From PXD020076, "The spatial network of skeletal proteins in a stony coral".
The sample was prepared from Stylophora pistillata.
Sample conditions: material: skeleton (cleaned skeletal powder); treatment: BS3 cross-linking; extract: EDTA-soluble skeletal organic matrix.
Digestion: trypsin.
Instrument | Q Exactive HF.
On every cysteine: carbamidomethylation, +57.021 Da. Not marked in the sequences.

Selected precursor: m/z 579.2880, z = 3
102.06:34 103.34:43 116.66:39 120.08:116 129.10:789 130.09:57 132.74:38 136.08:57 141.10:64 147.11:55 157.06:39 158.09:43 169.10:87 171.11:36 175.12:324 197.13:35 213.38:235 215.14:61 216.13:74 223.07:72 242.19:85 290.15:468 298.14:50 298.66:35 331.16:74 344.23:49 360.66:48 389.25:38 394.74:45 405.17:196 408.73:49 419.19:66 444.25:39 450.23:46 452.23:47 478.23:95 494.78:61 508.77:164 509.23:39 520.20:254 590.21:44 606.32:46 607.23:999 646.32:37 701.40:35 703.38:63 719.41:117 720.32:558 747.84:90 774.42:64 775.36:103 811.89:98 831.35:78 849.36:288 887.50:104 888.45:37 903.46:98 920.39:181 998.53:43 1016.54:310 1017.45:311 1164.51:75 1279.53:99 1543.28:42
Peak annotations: y1 +R 175.12 | y2 +D 290.15 | y3 +D 405.17 | y4 +D 520.20 | y5 +S 607.23 | y6 +I 720.32 | y6++ 360.66 | y7 +E 849.36 | y8 +A 920.39 | y9 +P 1017.45 | y9++ 509.23 | y10 +F 1164.51 | y11 +D 1279.53 | y13++ +SK 747.84 | y14++ +K 811.89 | b2 +IK 242.19 | b6 719.41 | b7++ +P 408.73 | b8 +A 887.50 | b8++ 444.25 | b9 +E 1016.54 | b9++ 508.77 | y1-NH3 158.09 | y5-NH3 590.21 | y7-H2O 831.35 | b6-H2O 701.40 | b9-H2O 998.53 | internal PA-CO 141.10 | internal PA 169.10 | internal KS 216.13 | internal PAE 298.14 | internal SKD 331.16 | internal KSK 344.23 | internal SKDF 478.23 | immonium E 102.06 | immonium F 120.08
Proposed peptide: IKSKDFPAEISDDDR
P(correct): 99%
Modified residues: none
Formula: C74H118N20O28
Matched intensity: 71%
Cleavages seen: 13 of 14
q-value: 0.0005
Organism: Stylophora pistillata